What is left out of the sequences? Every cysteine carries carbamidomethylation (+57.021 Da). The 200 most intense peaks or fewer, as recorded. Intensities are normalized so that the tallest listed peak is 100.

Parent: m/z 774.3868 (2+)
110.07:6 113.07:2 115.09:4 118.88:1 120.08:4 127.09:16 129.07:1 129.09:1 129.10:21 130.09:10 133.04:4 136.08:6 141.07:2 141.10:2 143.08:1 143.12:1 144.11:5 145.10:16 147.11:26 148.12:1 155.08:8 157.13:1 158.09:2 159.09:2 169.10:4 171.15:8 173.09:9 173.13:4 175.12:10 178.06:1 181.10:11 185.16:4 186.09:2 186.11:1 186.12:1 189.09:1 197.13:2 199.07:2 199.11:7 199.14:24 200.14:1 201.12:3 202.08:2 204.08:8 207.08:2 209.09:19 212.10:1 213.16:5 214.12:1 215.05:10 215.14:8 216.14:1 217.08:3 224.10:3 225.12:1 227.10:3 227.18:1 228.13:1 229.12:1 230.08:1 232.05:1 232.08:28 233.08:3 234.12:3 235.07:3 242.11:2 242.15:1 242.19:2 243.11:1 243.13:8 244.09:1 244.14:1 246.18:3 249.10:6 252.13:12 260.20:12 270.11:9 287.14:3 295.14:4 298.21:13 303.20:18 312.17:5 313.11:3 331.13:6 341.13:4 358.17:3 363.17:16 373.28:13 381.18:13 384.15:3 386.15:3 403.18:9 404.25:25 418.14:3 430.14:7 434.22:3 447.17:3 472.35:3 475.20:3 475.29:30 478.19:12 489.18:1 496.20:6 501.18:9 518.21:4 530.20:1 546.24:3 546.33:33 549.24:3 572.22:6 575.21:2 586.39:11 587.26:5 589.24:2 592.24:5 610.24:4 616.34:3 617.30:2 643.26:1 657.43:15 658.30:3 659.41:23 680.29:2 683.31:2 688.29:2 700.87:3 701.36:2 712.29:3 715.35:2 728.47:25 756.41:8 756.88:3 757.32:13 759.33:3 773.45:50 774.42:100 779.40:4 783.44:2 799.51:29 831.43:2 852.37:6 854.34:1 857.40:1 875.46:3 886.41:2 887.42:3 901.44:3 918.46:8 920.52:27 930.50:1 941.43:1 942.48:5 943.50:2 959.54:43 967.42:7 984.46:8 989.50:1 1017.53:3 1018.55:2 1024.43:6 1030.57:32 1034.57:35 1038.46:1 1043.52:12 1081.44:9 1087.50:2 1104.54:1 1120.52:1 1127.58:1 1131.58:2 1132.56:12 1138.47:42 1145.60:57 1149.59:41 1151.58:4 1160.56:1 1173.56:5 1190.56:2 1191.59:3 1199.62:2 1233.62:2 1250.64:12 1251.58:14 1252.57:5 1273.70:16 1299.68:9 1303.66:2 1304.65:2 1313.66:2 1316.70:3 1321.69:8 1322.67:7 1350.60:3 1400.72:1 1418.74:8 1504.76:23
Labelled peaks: 147.11: y(1); 246.18: y(2); 303.20: y(3); 404.25: y(4); 475.29: y(5); 546.33: y(6); 659.41: y(7); 920.52: y(9); 1034.57: y(10); 1149.59: y(11); 1250.64: y(12); 1321.69: y(13); 1418.74: y(14); 227.10: b(2); 129.10: y(1)-18; 130.09: y(1)-17; 1017.53: y(10)-17; 1131.58: y(11)-18; 1132.56: y(11)-17; 1233.62: y(12)-17; 1303.66: y(13)-18; 1304.65: y(13)-17; 1400.72: y(14)-18; 701.36: y(14)-17^2+; 209.09: b(2)-18; 381.18: b(4)-18; 496.20: b(5)-18; 610.24: b(6)-18; 757.32: b(7)-18; 199.11: a(2); 313.11: internal-TDN-18; 331.13: internal-TDN; 478.19: internal-TDNF; 120.08: imm(F); 148.12: y(1) iso1
Candidate sequences:
#1 EPATDNFNLAATGVK	99%
Mods: none | Chemical formula: C67H106N18O24 | Theoretical neutral mass: 1546.7627 Da | Matched intensity: 29% | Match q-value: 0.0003 | Precursor neutral mass: 1546.759 Da

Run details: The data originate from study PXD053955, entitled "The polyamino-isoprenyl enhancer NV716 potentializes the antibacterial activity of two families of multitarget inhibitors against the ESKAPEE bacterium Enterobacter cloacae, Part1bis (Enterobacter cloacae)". The sample is from Enterobacter cloacae. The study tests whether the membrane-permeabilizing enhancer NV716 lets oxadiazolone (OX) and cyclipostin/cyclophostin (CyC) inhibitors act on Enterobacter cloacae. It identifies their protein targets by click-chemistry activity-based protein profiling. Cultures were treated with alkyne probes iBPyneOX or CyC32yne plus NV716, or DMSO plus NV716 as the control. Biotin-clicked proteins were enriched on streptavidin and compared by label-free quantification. The sample: strain: ATCC 23355; material: cell lysate; extract: streptavidin enrichment of click-labelled proteins. Protease: trypsin. Data acquired on Q Exactive Plus. Processing: isotope clusters collapsed and converted to charge 1; other peaks left as measured.